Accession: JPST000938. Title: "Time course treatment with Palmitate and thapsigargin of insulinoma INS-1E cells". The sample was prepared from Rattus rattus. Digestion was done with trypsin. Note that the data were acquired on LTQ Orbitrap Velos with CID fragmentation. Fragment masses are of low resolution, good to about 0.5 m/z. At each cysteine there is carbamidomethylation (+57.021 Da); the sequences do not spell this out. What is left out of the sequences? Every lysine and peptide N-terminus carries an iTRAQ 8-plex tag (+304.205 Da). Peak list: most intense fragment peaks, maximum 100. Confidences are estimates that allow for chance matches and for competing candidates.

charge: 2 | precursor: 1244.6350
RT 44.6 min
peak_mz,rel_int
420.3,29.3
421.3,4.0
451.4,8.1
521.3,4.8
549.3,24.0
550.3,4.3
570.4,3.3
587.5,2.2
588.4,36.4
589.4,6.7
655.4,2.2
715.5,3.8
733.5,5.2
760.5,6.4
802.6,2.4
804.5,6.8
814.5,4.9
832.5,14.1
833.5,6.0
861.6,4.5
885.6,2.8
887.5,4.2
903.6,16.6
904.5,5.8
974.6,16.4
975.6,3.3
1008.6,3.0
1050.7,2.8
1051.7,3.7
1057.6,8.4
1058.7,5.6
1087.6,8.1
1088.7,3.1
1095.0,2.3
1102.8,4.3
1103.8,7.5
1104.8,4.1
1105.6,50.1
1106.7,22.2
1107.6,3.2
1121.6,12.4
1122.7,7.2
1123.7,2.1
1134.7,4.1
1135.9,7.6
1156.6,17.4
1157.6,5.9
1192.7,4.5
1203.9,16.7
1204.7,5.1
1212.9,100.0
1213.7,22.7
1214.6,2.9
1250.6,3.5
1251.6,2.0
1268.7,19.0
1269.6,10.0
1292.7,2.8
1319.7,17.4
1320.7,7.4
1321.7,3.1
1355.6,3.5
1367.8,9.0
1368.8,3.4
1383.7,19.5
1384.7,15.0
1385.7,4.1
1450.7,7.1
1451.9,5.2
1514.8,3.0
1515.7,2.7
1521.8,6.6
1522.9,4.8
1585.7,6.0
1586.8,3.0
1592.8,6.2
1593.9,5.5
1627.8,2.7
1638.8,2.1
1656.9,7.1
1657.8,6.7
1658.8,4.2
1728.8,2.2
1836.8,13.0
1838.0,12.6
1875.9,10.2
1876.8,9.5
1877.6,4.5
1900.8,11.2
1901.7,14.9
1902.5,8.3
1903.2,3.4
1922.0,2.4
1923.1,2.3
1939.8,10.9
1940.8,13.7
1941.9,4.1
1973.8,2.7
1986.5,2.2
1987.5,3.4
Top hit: DEPSVAAM(+15.99)VYPFTGDHK
Confidence: 99%
Other contenders: n/a
Mods: oxidation on M8
Formula: C97[13C]14H170N26[15N]2O34S
Explained intensity: 50%
Observed mass: 2487.255 Da
Assigned peaks: y1 +K = 451.4; y2 +H = 588.4; y4 +GD = 760.5; y5 +T = 861.6; y6 +F = 1008.6; y7 +P = 1105.6; y8 +Y = 1268.7; y9 +V = 1367.8; y10 +M(+15.99) = 1514.8; y11 +A = 1585.7; y12 +A = 1656.9; b1 +D = 420.3; b2 +E = 549.3; b4 +PS = 733.5; b5 +V = 832.5; b6 +A = 903.6; b7 +A = 974.6; b8 +M(+15.99) = 1121.6; b10 +VY = 1383.7; b12 +PF = 1627.8; b13 +T = 1728.8; y2-H2O = 570.4; y7-H2O = 1087.6; y8-H2O = 1250.6; y12-H2O = 1638.8; y15-H2O = 1922.0; b4-H2O = 715.5; b5-H2O = 814.5; b6-H2O = 885.6; a2 = 521.3; a5 = 804.5; a9 = 1192.7; b1 iso1 = 421.3; b2 iso1 = 550.3; y2 iso1 = 589.4; b5 iso1 = 833.5; b6 iso1 = 904.5; b7 iso1 = 975.6; y7 iso1 = 1106.7; b8 iso1 = 1122.7; y8 iso1 = 1269.6; y9 iso1 = 1368.8; b10 iso1 = 1384.7; y10 iso1 = 1515.7; y11 iso1 = 1586.8; y12 iso1 = 1657.8